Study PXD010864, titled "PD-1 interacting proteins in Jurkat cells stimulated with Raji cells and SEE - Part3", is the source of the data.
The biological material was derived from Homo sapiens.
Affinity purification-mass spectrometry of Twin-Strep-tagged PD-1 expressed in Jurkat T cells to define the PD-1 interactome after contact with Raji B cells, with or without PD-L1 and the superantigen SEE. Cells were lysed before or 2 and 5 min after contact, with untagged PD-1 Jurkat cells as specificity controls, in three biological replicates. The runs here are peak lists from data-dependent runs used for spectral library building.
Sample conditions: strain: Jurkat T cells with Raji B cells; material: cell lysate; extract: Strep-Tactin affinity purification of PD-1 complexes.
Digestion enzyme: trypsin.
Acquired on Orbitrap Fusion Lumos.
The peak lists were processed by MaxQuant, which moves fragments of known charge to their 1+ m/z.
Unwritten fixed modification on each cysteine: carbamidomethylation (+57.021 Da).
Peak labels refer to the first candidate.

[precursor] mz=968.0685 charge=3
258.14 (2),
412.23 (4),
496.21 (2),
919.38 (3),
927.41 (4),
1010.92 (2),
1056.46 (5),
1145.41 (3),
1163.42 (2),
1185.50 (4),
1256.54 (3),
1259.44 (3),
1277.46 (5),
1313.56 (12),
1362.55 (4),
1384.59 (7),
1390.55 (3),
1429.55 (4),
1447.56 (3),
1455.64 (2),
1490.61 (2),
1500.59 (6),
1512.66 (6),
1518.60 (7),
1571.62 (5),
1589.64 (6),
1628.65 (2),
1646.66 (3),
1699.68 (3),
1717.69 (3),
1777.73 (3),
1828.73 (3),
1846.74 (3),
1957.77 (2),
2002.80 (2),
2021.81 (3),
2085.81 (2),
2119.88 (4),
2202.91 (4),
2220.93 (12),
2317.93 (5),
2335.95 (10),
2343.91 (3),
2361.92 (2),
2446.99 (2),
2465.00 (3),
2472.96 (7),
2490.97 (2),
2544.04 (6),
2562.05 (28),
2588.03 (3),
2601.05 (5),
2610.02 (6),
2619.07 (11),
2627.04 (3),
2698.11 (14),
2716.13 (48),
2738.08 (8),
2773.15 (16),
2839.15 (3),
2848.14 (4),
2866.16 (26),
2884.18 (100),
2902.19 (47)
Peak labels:
412.23: y3 +HQK
927.41: y7
1056.46: y8 +E
1185.50: y9 +E
1256.54: y10 +A
1313.56: y11 +G
1384.59: y12 +A
1455.64: y13 +A
1512.66: y14 +G
1010.92: y18^2
2119.88: y19 +V
2220.93: y20 +T
2335.95: y21 +D
2465.00: y22 +E
2562.05: y23 +P
2619.07: y24 +G
2716.13: y25 +P
2773.15: y26 +G
1163.42: b11
1277.46: b12 +N
1390.55: b13 +L
1447.56: b14 +G
1518.60: b15 +A
1589.64: b16 +A
1646.66: b17 +G
1717.69: b18 +A
1846.74: b19 +E
2361.92: b23
2490.97: b24 +E
258.14: y2-17
2002.80: y18-18
2202.91: y20-18
2317.93: y21-18
2446.99: y22-18
2544.04: y23-18
2601.05: y24-18
2698.11: y25-18
1145.41: b11-18
1259.44: b12-18
1429.55: b14-18
1500.59: b15-18
1571.62: b16-18
1628.65: b17-18
1699.68: b18-18
1828.73: b19-18
1957.77: b20-18
2343.91: b23-18
2472.96: b24-18
2610.02: b25-18
2738.08: b26-18
1362.55: a13
1490.61: a15
2902.19: parent
496.21: int(PGPED)
Top hit: EGPGPEDTVQDNLGAAGAEEEQEEHQK plus a calcium ion in place of two protons (+37.947 Da), site not determined - 0.90
Protein's organism: Homo sapiens
Observed mass: 2901.184 Da